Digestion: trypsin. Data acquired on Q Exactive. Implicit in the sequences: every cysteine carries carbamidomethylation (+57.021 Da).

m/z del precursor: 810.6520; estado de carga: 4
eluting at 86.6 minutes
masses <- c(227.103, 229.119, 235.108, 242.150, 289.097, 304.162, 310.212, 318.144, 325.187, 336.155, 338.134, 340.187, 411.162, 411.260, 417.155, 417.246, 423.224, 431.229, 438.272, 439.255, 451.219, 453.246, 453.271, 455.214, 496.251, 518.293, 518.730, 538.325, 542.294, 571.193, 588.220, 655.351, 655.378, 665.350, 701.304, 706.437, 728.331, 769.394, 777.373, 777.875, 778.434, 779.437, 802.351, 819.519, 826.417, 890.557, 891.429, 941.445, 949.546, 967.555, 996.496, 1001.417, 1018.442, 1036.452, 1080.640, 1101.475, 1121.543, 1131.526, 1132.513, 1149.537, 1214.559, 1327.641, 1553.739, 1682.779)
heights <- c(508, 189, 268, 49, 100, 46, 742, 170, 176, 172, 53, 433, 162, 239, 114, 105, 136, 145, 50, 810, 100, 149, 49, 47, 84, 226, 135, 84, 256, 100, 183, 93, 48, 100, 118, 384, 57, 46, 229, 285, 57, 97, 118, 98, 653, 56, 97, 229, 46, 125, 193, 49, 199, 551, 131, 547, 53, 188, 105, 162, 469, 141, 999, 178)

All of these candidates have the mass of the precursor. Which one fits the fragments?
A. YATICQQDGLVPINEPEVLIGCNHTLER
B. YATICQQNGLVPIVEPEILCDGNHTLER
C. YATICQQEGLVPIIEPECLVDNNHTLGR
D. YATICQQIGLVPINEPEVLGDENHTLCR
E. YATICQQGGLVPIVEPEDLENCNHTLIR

Candidate B. How many b and y ions match? 7 for A, 19 for B, 2 for C, 4 for D and 2 for E.

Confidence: confident, 99%
Labelled peaks: {"internal EP": 227.103, "internal VE": 229.119, "b2": 235.108, "internal CQ": 289.097, "y2": 304.162, "internal LVP": 310.212, "b3-H2O": 318.144, "b3": 336.155, "internal PEI": 340.187, "internal CQQ": 417.155, "y3": 417.246, "b4-H2O": 431.229, "internal PIVE": 439.255, "internal PEIL": 453.271, "internal VEPE": 455.214, "y4": 518.293, "y5": 655.351, "internal PIVEPE": 665.350, "internal PEILCD": 728.331, "y6": 769.394, "y13 2+": 777.373, "y13 2+ isotope": 777.875, "y7": 826.417, "y15 2+": 891.429, "y8": 941.445, "y17 2+": 996.496, "b9-H2O": 1018.442, "b9": 1036.452, "y9": 1101.475, "a10": 1121.543, "b10-H2O": 1131.526, "b10-NH3": 1132.513, "b10": 1149.537, "y10": 1214.559, "y11": 1327.641, "y13": 1553.739, "y14": 1682.779}